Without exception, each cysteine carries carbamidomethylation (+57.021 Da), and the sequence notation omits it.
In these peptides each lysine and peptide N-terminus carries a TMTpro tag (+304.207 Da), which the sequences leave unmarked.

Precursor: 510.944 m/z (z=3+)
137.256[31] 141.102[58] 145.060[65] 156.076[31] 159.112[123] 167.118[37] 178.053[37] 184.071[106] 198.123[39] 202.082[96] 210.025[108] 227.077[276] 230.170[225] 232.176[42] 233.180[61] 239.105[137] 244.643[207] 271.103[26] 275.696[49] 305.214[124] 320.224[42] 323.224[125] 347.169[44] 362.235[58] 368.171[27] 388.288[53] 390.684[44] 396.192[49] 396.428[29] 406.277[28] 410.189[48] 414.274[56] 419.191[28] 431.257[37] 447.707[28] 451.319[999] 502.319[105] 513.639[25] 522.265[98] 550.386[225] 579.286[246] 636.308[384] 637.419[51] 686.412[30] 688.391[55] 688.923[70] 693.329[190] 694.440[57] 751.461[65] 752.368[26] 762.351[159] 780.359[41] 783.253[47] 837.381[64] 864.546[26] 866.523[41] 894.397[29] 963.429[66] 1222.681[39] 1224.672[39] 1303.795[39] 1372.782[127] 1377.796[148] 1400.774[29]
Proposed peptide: DSESGNSVK
Assignment confidence: 95%
Modifications: only the fixed ones | Formula: C51[13C]14H109N13[15N]4O24 | Monoisotopic mass: 1529.8182 Da | Share of listed intensity explained: 36% | Bond coverage: 5 of 8 | Taxon: Rattus norvegicus
Labelled peaks:
ion	m/z
y1	451.319
y2	550.386
y2++	275.696
y3	637.419
y4	751.461
b3	636.308
b5	780.359
b6	894.397
b5-H2O	762.351
b7-H2O	963.429
a5	752.368
tag ion	305.214

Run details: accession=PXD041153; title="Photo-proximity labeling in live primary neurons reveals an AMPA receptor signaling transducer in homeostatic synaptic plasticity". Derived from Rattus norvegicus. Photo-proximity labeling with antibody-conjugated flavin photocatalysts was used in live primary rat neurons to biotinylate and recover proteins near the GluA1 subunit of AMPA receptors. Enriched proteins were quantified by TMT multiplexed proteomics to find interactors, leading to a calcium sensor involved in homeostatic plasticity. Antibody-directed photo-proximity biotinylation in live neurons, streptavidin enrichment, digestion, TMT labelling and fractionation; nanoLC C18 120 min gradient on Orbitrap Exploris 480 with FAIMS (-50/-57/-64 V), positive DDA, HCD. Experimental condition: material: primary neurons. Proteolysis was carried out with trypsin. MS used: Orbitrap Exploris 480. Charge deconvolution was applied to those fragments whose charge was readable.